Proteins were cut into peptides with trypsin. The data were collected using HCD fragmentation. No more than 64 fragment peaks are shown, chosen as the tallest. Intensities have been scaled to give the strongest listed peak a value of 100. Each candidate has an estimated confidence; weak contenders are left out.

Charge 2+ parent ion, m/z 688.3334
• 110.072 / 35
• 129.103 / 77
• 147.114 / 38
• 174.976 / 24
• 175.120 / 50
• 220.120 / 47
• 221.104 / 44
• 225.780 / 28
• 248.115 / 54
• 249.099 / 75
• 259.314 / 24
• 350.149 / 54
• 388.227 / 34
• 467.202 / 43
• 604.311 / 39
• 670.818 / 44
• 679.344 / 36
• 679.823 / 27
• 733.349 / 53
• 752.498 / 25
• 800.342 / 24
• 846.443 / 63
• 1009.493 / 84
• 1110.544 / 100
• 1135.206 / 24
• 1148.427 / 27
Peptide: QHTYIETDNVR (secure, 99%)
Modifications: none
Monoisotopic mass: 1374.6528 Da
Error: -0.4 ppm
Matched intensity: 57%
Bonds covered: 7 of 10
Neutral mass: 1374.652 Da
Explained peaks: {"110.072": "imm H", "175.120": "y1", "248.115": "b2-H2O", "249.099": "b2-NH3", "350.149": "b3-NH3", "388.227": "y3", "604.311": "y5", "679.823": "precursor-NH3^2+", "733.349": "y6", "846.443": "y7", "1009.493": "y8", "1110.544": "y9"}